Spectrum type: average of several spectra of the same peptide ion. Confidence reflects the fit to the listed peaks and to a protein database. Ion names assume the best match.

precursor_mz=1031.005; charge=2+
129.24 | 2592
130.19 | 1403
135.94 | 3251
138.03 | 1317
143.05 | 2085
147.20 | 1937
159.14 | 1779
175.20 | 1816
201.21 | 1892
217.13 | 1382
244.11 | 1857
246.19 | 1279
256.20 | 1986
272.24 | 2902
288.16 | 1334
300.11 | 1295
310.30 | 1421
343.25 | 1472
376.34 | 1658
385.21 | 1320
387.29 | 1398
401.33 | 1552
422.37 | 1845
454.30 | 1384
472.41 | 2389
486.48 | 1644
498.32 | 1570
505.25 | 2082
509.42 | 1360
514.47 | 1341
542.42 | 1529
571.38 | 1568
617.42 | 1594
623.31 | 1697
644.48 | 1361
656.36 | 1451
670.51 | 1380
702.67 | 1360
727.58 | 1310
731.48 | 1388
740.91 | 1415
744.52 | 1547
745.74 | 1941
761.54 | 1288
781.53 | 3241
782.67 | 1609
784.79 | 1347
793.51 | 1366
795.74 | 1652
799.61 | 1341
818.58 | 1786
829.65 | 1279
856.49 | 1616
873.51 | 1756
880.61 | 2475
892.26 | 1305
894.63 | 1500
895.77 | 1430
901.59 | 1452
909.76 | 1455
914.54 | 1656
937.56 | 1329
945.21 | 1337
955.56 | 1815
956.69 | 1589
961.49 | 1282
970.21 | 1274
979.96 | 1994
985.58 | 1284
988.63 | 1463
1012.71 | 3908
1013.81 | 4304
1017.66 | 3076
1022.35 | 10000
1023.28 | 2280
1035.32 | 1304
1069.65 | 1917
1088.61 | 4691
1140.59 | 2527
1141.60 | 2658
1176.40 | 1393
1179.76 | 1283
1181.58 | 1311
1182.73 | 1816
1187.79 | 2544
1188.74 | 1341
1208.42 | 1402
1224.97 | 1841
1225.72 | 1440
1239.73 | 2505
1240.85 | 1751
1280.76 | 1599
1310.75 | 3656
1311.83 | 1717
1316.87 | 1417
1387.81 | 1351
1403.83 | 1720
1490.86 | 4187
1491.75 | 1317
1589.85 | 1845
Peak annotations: 175.20 -> y1+ +R | 505.25 -> y4+ +GSW | 781.53 -> y6+ +YL | 880.61 -> y7+ +V | 1017.66 -> y8+ +H | 1088.61 -> y9+ +A | 1187.79 -> y10+ +V | 1316.87 -> y11+ +E | 1403.83 -> y12+ +S | 702.67 -> y12++ | 1490.86 -> y13+ +S | 1589.85 -> y14+ +V | 795.74 -> y14++ | 143.05 -> b2+ +AA | 272.24 -> b3+ +E | 343.25 -> b4+ +A | 472.41 -> b5+ +E | 571.38 -> b6+ +V | 1181.58 -> b12+ | 1280.76 -> b13+ +V | 454.30 -> b5-H2O+ | 856.49 -> b9-H2O+ | 955.56 -> b10-H2O+ | 1022.35 -> prec-H2O++ | 159.14 -> Imm-W | 782.67 -> y6+ 13C | 1188.74 -> y10+ 13C | 1491.75 -> y13+ 13C
Proposed peptide: AAEAEVSSEVAHVYLGSWR
How sure: 99%
Modifications: none
Bonds covered: 14 of 18
Residues whose order the peaks leave open: Y14-L15, G16-W18

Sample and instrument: Sample source (organism): Zea mays. The method of fragmentation was HCD. MS2 resolution: low (0.5 m/z tolerance).